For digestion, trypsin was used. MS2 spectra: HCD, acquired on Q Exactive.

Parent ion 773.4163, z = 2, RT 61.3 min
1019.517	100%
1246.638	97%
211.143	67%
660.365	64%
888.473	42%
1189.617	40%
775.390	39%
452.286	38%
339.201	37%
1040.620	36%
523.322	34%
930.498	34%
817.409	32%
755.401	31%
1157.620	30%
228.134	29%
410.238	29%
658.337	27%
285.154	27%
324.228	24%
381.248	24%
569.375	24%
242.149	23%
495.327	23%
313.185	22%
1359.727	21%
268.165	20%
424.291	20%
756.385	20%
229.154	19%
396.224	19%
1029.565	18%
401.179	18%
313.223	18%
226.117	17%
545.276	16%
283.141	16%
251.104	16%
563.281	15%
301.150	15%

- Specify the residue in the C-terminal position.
  Residue: arginine (R).

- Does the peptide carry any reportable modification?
  The answer is no.

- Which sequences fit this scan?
  1) SVIGGIMLDGVLSER [99%]

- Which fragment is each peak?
  1019.517 y9
1246.638 y12
660.365 y6
888.473 y8
1189.617 y11
775.390 y7
339.201 b4-H2O
228.134 IGG internal
1359.727 y13
396.224 b5-H2O